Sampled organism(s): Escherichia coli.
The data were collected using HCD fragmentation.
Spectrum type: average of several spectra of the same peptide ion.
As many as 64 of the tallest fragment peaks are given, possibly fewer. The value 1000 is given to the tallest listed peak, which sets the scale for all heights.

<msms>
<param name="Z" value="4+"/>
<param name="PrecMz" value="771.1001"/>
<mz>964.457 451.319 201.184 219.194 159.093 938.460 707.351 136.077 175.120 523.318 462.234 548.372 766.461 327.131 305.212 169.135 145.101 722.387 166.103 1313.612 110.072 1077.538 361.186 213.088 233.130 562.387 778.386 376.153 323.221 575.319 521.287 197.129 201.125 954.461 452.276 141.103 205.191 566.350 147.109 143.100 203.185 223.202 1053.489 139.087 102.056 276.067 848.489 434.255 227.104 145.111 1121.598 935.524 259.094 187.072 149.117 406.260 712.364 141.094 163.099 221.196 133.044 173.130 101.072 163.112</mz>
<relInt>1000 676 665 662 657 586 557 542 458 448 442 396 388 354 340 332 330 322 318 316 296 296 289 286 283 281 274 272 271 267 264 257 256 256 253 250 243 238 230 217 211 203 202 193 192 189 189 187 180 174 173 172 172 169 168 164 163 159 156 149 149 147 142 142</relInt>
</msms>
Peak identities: 175.120: y1+ +R | 361.186: y3+ +GE | 462.234: y4+ +T | 575.319: y5+ +I | 722.387: y6+ +F | 938.460: y8+ +SE | 1053.489: y9+ +D | 1313.612: y11+ +PY | 406.260: b1+ +(+304.21)-T | 521.287: b2+ +D | 707.351: b4+ +AD | 778.386: b5+ +A | 964.457: b7+ +AD | 1077.538: b8+ +L | 376.153: DPY internal | 102.056: immonium E | 133.044: immonium C(cam) | 136.077: immonium Y | 305.212: intact tag
Plausible peptides:
- (+304.21)-TDADAADLITSDC(+57.02)DPYDSEFITGER (prob. 0.99)
Theoretical neutral mass: 3080.3711 Da | Intensity explained: 36% | Protein match: Isocitrate lyase (aceA, P0A9G6) | Species: Escherichia coli